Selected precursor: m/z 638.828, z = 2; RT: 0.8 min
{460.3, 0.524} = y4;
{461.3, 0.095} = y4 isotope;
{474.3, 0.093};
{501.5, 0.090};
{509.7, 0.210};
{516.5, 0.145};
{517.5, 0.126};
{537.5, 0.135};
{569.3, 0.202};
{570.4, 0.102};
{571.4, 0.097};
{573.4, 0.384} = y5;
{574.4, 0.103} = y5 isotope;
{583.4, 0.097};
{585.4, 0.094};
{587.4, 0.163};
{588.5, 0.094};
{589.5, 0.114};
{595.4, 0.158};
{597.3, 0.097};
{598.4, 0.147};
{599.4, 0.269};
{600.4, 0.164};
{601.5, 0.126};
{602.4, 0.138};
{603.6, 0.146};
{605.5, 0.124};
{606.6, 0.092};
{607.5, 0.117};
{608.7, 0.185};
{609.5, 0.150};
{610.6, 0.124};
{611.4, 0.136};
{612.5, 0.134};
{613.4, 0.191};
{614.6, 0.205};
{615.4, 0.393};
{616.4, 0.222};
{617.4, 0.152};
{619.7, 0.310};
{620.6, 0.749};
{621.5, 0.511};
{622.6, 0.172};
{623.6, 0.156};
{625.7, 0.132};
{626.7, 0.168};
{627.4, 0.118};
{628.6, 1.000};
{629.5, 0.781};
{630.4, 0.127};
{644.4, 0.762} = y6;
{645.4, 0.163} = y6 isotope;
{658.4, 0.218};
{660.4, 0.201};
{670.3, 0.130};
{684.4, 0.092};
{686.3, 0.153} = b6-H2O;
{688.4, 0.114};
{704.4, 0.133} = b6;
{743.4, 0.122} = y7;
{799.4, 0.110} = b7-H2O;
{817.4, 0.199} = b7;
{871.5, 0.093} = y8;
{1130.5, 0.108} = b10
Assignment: EIM[Dioxidation]QVALNQAK (probable, 85%)
PTMs: dioxidation on M3 | Chemical formula: C53H93N15O19S | Calculated monoisotopic mass: 1275.6493 Da | Share of listed intensity explained: 22% | Precursor neutral mass: 1275.641 Da | Stretches of unproven order: E1-M3, N8-A10

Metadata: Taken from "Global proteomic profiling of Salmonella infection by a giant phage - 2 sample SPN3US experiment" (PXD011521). The protease used was trypsin. Instrument of acquisition: LTQ Orbitrap Velos. Fragment m/z values are accurate only to about 0.5.